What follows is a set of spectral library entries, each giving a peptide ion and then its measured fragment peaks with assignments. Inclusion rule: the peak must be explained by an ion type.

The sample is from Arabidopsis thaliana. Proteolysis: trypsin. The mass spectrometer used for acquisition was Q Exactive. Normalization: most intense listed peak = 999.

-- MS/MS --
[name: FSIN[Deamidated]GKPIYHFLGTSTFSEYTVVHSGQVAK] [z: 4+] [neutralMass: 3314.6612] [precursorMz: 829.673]
ProductMz, Abundance, label
147.112, 177, y1
201.123, 162, y2-NH3
207.113, 320, a2
211.144, 137, int(PI)
218.150, 144, y2
228.134, 518, int(QV)
235.108, 500, b2
237.125, 212, int(YT-CO)
261.157, 133, int(FL)
265.117, 241, int(YT)
330.182, 194, b3-H2O
363.698, 215, y7++
413.233, 198, y8++
502.297, 132, y5
579.800, 398, b10++
589.332, 503, y6
594.816, 172, y11++
653.335, 523, b11++
726.388, 999, y7
825.457, 739, y8
873.951, 271, b16-H2O++
890.121, 127, y24+++
924.523, 363, y9
940.458, 217, y18-H2O++
949.462, 844, y18++
1006.008, 487, y19++
1025.567, 476, y10
1064.522, 600, b19++
1079.540, 442, y20++
1146.052, 130, b20++
1158.593, 166, b10
Confidence in the match: very likely, 90%